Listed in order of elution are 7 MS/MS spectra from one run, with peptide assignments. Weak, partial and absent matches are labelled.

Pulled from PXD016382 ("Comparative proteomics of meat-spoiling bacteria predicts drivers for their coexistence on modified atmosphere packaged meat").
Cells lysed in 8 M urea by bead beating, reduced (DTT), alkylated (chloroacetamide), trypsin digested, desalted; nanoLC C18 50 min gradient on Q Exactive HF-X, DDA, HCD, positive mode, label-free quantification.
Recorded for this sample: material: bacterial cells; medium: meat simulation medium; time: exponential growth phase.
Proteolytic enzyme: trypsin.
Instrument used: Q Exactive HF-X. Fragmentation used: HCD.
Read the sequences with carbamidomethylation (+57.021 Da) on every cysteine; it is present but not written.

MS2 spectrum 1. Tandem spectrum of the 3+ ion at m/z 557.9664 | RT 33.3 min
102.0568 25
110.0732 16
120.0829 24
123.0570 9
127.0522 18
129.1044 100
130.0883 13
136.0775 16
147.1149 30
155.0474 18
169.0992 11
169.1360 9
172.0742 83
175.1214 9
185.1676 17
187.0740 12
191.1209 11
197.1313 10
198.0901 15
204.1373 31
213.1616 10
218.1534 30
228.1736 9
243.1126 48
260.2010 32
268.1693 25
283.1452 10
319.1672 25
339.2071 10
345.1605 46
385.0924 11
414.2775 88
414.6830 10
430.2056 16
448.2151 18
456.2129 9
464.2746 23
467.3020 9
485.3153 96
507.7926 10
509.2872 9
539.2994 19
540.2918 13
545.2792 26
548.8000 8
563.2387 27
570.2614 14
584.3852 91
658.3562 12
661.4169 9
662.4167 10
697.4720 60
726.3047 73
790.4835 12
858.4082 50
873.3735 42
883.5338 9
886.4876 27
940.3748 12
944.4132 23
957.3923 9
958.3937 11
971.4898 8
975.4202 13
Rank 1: EDKTNSNGEIVAPVAK, probability 45%; else EDKTNSNGELVAPVAK, probability 45%
Fragment annotation under the best match: 147.1149 = y1, 218.1534 = y2, 414.2775 = y4, 485.3153 = y5, 584.3852 = y6, 697.4720 = y7, 883.5338 = y9, 975.4202 = b9, 129.1044 = y1-18, 130.0883 = y1-17, 456.2129 = b4-18, 570.2614 = b5-18, 414.6830 = b8-18^2+, 958.3937 = b9-17, 102.0568 = a1, 268.1693 = VAP internal, 339.2071 = APVA internal

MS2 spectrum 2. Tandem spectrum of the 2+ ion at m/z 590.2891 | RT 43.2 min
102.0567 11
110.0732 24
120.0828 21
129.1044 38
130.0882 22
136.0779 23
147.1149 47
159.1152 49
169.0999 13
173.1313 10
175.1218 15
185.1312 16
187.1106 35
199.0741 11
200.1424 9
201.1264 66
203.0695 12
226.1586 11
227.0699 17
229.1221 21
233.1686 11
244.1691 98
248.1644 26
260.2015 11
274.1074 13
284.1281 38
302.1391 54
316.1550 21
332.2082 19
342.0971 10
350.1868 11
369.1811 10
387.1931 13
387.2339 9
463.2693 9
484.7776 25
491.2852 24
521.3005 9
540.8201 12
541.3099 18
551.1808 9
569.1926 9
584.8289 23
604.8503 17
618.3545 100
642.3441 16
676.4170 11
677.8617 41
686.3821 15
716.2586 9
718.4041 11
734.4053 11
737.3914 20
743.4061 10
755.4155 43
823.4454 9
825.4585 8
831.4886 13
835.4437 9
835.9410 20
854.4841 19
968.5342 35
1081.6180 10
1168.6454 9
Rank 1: EDDGSTFAIPK, probability 60%
Fragment annotation: 147.1149 = y1, 244.1691 = y2, 130.0882 = y1-17, 227.0699 = b2-18, 342.0971 = b3-18, 102.0567 = a1, 120.0828 = imm F

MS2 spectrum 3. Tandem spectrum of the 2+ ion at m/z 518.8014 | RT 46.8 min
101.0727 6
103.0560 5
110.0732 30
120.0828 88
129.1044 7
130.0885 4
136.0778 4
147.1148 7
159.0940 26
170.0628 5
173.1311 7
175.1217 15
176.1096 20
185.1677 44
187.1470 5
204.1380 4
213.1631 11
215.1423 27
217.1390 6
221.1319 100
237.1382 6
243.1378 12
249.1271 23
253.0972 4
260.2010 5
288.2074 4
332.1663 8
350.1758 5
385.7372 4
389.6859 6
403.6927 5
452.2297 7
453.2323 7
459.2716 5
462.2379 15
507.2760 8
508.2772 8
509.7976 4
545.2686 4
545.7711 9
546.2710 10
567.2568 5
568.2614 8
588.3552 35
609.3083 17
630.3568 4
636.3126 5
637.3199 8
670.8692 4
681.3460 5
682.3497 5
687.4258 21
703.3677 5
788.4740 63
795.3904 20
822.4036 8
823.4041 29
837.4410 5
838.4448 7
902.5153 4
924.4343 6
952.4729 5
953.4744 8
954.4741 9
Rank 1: TFTVSNVIR, probability 99%
Theoretical neutral mass: 1035.5713 Da | Cleavages seen: 5 of 8 | Protein match: UvrABC system protein B (uvrB, A0A1D2LJC5) | Position in protein: 47-55
Fragment annotation: 175.1217 = y1, 288.2074 = y2, 588.3552 = y5, 687.4258 = y6, 788.4740 = y7, 249.1271 = b2, 350.1758 = b3, 385.7372 = y7-18^2+, 459.2716 = y8-18^2+, 332.1663 = b3-18, 221.1319 = a2, 509.7976 = precursor-18^2+, 185.1677 = VI-28 internal, 213.1631 = VI internal, 120.0828 = imm F
Likely also present: IEWFGSNGK, 2+, precursor 519.26. Ions: 147.1148 = y1, 204.1380 = y2, 243.1378 = b2, 462.2379 = y5, 609.3083 = y6, 795.3904 = y7, 924.4343 = y8

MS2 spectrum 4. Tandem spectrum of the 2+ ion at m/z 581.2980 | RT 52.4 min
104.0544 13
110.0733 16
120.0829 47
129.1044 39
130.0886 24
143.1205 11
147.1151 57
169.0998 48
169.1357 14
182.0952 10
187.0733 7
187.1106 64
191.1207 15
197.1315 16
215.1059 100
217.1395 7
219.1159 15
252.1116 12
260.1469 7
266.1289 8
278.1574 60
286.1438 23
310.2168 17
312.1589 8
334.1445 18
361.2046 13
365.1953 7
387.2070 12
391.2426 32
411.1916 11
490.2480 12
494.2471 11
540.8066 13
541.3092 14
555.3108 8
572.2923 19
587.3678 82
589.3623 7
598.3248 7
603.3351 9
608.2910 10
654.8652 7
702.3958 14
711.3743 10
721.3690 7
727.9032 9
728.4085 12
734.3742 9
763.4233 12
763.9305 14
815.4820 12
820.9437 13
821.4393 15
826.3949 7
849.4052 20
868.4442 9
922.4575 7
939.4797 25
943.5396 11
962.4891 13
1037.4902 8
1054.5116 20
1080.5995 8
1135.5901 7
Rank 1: QAIDMIEWR, probability 90%
Theoretical neutral mass: 1160.5648 Da | Cleavages seen: 6 of 8 | Protein match: 3-dehydroquinate dehydratase (aroD, A0A1D2KP01) | Position in protein: 43-51
Fragment annotation: 361.2046 = y2, 490.2480 = y3, 603.3351 = y4, 734.3742 = y5, 849.4052 = y6, 962.4891 = y7, 182.0952 = b2-18, 411.1916 = b4-17, 572.2923 = precursor-18^2+, 104.0544 = imm M
Likely also present: VDAFLNHQIDPVLMK, 3+, precursor 580.65. Ions: 147.1151 = y1, 215.1059 = b2, 278.1574 = y2, 286.1438 = b3, 391.2426 = y3, 587.3678 = y5, 702.3958 = y6, 815.4820 = y7, 943.5396 = y8, 1080.5995 = y9

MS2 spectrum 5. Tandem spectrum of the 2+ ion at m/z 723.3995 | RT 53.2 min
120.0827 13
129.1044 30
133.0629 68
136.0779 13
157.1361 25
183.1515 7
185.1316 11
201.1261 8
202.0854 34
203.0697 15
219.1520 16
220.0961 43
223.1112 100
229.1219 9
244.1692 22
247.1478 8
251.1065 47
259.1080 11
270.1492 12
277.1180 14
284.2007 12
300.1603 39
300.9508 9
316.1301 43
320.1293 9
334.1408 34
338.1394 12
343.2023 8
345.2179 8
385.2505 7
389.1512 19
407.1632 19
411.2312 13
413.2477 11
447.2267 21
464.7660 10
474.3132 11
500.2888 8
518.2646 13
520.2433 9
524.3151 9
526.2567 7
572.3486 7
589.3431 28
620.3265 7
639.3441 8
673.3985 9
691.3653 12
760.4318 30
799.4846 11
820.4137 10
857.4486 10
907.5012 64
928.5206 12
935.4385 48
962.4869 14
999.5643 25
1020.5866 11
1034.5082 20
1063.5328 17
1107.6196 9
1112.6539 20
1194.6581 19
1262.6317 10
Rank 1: VFKVDPIEAIGGSN, probability 99%
Theoretical neutral mass: 1444.7562 Da | Cleavages seen: 10 of 13 | Protein match: Putative hemin transport system permease protein HrtB (BTBSAS_10223, A0A1D2KZ04) | Position in protein: 350-363
Fragment annotation: 133.0629 = y1, 220.0961 = y2, 277.1180 = y3, 334.1408 = y4, 447.2267 = y5, 518.2646 = y6, 857.4486 = y9, 247.1478 = b2, 474.3132 = b4, 589.3431 = b5, 799.4846 = b7, 928.5206 = b8, 464.7660 = b8^2+, 999.5643 = b9, 500.2888 = b9^2+, 1112.6539 = b10, 202.0854 = y2-18, 203.0697 = y2-17, 259.1080 = y3-18, 316.1301 = y4-18, 219.1520 = a2, 343.2023 = KVD internal, 411.2312 = PIEA internal, 524.3151 = PIEAI internal, 120.0827 = imm F
Likely also present: SYSSIFSTLNTPK, 2+, precursor 722.88. Ions: 244.1692 = y2, 251.1065 = b2, 338.1394 = b3, 345.2179 = y3, 572.3486 = y5, 673.3985 = y6, 760.4318 = y7, 907.5012 = y8, 1020.5866 = y9, 1107.6196 = y10, 1194.6581 = y11

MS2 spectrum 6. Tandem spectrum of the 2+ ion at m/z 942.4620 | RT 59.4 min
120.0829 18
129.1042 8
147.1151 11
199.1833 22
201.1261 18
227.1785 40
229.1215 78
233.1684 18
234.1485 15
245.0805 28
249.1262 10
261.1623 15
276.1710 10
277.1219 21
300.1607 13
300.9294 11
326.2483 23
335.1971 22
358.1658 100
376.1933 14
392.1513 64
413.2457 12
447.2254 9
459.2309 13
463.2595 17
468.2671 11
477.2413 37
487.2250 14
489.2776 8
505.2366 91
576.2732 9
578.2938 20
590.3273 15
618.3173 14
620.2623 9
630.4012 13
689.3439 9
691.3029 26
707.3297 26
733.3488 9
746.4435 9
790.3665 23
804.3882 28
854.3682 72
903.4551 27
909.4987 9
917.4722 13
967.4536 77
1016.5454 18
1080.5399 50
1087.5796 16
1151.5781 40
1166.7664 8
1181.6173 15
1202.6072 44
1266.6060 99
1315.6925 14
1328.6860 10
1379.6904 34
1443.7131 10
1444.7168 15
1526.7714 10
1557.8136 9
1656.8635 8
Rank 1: IDEFIDALIM[+15.9949]EDQTSK, probability 99%
Theoretical neutral mass: 1882.8870 Da | Cleavages seen: 13 of 15 | Protein match: Peptide chain release factor 1 (prfA, A0A1D2KDG6) | Position in protein: 335-350
Fragment annotation: 147.1151 = y1, 234.1485 = y2, 335.1971 = y3, 463.2595 = y4, 707.3297 = y6, 854.3682 = y7, 967.4536 = y8, 1080.5399 = y9, 1151.5781 = y10, 1266.6060 = y11, 1379.6904 = y12, 1526.7714 = y13, 229.1215 = b2, 358.1658 = b3, 505.2366 = b4, 618.3173 = b5, 733.3488 = b6, 804.3882 = b7, 917.4722 = b8, 129.1042 = y1-18, 790.3665 = y7-64, 903.4551 = y8-64, 1016.5454 = y9-64, 1087.5796 = y10-64, 1202.6072 = y11-64, 1315.6925 = y12-64, 487.2250 = b4-18, 201.1261 = a2, 477.2413 = a4, 590.3273 = a5, 199.1833 = LI-28 internal, 227.1785 = LI internal, 233.1684 = FI-28 internal, 245.0805 = DE internal, 249.1262 = EF-28 internal, 261.1623 = FI internal, 277.1219 = EF internal, 300.1607 = IDA internal, 376.1933 = FID internal, 392.1513 = DEF internal, 413.2457 = IDAL internal, 120.0829 = imm F

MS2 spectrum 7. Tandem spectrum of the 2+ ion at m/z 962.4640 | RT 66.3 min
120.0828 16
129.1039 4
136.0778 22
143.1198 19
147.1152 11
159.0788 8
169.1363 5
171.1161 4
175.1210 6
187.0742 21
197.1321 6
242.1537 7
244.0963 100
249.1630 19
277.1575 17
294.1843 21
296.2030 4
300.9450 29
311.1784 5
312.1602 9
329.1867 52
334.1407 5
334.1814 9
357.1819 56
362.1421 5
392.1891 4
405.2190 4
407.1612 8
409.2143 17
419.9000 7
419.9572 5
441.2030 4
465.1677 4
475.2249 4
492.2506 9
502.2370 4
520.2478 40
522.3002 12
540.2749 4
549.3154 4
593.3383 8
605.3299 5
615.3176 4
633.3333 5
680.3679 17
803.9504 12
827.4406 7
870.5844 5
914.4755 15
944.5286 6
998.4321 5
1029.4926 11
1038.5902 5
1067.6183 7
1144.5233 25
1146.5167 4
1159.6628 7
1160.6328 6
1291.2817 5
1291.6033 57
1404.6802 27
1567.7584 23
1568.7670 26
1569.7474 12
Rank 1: DAGIYIFDDSFSALDFK, probability 90%
Theoretical neutral mass: 1922.8938 Da | Cleavages seen: 14 of 16
Fragment annotation: 147.1152 = y1, 294.1843 = y2, 409.2143 = y3, 522.3002 = y4, 593.3383 = y5, 680.3679 = y6, 827.4406 = y7, 914.4755 = y8, 1144.5233 = y10, 1291.6033 = y11, 1404.6802 = y12, 1567.7584 = y13, 187.0742 = b2, 244.0963 = b3, 357.1819 = b4, 520.2478 = b5, 633.3333 = b6, 129.1039 = y1-18, 277.1575 = y2-17, 392.1891 = y3-17, 502.2370 = b5-18, 615.3176 = b6-18, 159.0788 = a2, 329.1867 = a4, 492.2506 = a5, 143.1198 = GI-28 internal, 171.1161 = GI internal, 242.1537 = AGI internal, 334.1814 = GIY internal, 405.2190 = AGIY internal, 465.1677 = FDDS internal, 120.0828 = imm F, 136.0778 = imm Y, 1568.7670 = y13 13C